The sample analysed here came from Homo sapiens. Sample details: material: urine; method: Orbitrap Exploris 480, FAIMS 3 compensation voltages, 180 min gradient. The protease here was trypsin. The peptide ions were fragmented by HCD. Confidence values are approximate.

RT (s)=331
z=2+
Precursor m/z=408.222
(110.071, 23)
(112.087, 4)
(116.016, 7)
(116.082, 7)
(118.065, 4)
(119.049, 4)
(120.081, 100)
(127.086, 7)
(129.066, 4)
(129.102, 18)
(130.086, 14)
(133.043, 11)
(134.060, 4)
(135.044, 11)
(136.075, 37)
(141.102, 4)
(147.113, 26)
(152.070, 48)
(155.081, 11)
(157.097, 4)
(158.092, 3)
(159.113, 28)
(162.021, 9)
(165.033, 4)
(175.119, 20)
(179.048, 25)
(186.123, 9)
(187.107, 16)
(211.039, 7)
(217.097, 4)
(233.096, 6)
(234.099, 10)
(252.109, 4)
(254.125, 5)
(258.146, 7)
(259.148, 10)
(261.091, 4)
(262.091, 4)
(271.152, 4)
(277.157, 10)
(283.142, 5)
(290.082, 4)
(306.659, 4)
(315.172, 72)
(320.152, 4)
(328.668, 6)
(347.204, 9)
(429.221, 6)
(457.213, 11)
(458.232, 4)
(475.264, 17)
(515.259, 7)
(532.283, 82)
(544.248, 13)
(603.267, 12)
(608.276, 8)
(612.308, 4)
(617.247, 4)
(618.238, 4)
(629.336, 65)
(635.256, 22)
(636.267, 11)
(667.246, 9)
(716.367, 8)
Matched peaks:
- imm(R-NH3), 112.087
- y1-NH3, 158.092
- a2, 159.113
- y1, 175.119
- b2, 187.107
- internal PGQ, 283.142
- y6-NH3^2+, 306.659
- y6^2+, 315.172
- y3, 347.204
- y4-NH3, 458.232
- y4, 475.264
- y5-NH3, 515.259
- y5, 532.283
- y6-NH3, 612.308
- y6, 629.336
- y7, 716.367
Best candidate: VSPGQTAR
Assignment confidence: secure, 99%
Chemical formula: C33H58N12O12 | Theoretical neutral mass: 814.4297 Da | Share of listed intensity explained: 37% | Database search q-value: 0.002 | Neutral mass: 814.429 Da